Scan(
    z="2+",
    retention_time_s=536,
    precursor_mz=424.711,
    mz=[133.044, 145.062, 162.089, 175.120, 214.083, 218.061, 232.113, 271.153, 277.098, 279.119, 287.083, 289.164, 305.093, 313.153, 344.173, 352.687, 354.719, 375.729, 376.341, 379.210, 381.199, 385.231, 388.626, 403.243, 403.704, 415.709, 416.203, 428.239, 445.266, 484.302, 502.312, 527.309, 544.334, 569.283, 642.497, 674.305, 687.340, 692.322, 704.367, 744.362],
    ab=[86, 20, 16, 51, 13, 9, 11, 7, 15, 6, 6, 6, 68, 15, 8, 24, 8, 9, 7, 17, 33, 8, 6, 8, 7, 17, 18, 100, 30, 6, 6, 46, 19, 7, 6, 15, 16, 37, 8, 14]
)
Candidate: SGC(cam)VGGRR (high)
Formula: C31H57N15O11S
Monoisotopic mass: 847.4083 Da
Bond coverage: 5 of 7
Residues the ladder does not order: G5-R7
Annotation:
175.120 y1
445.266 y4
544.334 y5
704.367 y6
352.687 y6^2
381.199 y7^2
145.062 b2
305.093 b3
674.305 b7
428.239 y4-17
527.309 y5-17
687.340 y6-17
344.173 y6-17^2
744.362 y7-17
287.083 b3-18
277.098 a3
415.709 prec-18^2
416.203 prec-17^2
218.061 internal-GC(cam)
271.153 internal-GGR
133.044 imm(C(cam))

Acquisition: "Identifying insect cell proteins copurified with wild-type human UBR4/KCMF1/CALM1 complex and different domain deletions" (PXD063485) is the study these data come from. Sample from Trichoplusia ni. Sample conditions: strain: High Five cells; material: purified recombinant human UBR4/KCMF1/CALM1 complex with copurified insect proteins; extract: HisTrap affinity and size-exclusion purification. Enzyme used for proteolysis: trypsin. The fragmentation method was HCD, and the measurements were made on Orbitrap Exploris 480.